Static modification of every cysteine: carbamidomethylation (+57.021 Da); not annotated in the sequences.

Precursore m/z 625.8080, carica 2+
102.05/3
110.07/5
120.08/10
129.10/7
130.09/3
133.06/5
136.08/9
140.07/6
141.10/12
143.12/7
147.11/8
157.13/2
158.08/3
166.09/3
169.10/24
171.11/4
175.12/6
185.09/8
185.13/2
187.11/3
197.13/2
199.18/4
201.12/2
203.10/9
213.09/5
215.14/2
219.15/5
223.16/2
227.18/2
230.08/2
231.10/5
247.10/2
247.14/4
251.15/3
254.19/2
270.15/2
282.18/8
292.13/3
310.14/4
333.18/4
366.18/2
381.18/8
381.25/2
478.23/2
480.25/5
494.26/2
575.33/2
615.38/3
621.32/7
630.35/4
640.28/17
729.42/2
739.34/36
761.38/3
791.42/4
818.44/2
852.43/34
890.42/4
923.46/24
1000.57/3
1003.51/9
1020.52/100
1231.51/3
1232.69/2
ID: ETPAIVCFGEK - 0.99
Mods: only the fixed ones
Chemical formula: C55H87N13O18S
Theoretical neutral mass: 1249.6013 Da
Precursor mass error: +0.1 ppm
Share of listed intensity explained: 70%
Order not fixed by the main ion series: E1-T2, G9-E10
Peak annotations:
mz,ion
1020.52,y9
739.34,y6
852.43,y7
169.10,internal PA
923.46,y8
640.28,y5
141.10,internal PA-CO
120.08,imm. F
203.10,a2
282.18,internal PAI
147.11,y1
381.18,b4-H2O
129.10,y1-H2O
480.25,y4
213.09,b2-H2O
231.10,b2
310.14,b3-H2O
333.18,y3
102.05,a1
130.09,y1-NH3
494.26,b5-H2O
185.13,internal AI
157.13,internal AI-CO
381.25,internal PAIV
270.15,internal TPA

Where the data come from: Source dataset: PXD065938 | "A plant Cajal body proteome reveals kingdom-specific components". Sample origin: Nicotiana benthamiana. The study isolates plant Cajal bodies from Nicotiana benthamiana leaves by fluorescence-activated nuclei and particle sorting of coilin-GFP-labelled particles and profiles them by label-free proteomics against nuclear input and negative-control samples. TurboID proximity labelling with Cajal body proteins as baits, against free TurboID, complements the isolated proteome. The deposited runs are search-engine peak list partitions, each pooling spectra from all samples of one experiment. Conditions of this sample: material: leaf nuclear fractions and isolated Cajal bodies; extract: fluorescence-activated sorted nuclei and particles, crosslink reversed; method: label-free, Orbitrap Exploris 480, top20 HCD; pooled peak list. Protein digestion was performed with trypsin. These are deconvoluted peaks, so an ion of higher charge, the precursor included, can appear at its 1+ m/z.